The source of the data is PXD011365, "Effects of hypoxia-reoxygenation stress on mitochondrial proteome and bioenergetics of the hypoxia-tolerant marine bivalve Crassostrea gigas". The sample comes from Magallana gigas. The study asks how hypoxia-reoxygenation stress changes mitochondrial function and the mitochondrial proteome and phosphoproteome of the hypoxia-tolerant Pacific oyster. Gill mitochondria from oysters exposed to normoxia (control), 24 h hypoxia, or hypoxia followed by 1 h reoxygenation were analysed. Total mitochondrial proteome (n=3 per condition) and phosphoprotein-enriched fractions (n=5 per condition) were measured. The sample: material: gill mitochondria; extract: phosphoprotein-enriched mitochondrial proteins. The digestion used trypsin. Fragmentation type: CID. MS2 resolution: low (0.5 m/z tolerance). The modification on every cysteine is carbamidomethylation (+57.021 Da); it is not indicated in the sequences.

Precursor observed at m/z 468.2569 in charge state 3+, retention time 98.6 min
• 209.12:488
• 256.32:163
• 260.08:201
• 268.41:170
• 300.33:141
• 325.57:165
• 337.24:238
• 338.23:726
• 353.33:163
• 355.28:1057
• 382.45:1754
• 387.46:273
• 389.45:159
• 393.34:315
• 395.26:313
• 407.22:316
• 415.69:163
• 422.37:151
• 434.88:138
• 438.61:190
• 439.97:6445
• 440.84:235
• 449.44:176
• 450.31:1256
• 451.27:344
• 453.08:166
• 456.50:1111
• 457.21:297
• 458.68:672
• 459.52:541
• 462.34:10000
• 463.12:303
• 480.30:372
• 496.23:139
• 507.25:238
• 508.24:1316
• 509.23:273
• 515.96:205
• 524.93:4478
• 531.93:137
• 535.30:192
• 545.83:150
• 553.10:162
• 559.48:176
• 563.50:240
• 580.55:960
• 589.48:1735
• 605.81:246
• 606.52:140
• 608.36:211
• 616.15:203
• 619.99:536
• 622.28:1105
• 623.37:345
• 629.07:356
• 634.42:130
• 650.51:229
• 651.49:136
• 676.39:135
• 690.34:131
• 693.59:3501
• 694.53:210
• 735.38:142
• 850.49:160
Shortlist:
  QPEGLDLDKFIK | confident
Mods: none
Calculated monoisotopic mass: 1401.7504 Da
Error: -1.1 ppm
Intensity explained: 65%
Bonds covered: 7 of 11
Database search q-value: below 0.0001
What each peak is: 209.12: b_2-NH3, 260.08: y_2, 355.28: b_3, 382.45: y_6^2, 407.22: y_3, 439.97: y_7^2, 462.34: parent-H2O^3, 507.25: b_5-H2O, 508.24: b_5-NH3, 509.23: b_5-NH3 iso1, 524.93: y_9^2, 580.55: y_10-H2O^2, 589.48: y_10^2, 622.28: b_6-H2O, 623.37: b_6-H2O iso1, 650.51: y_5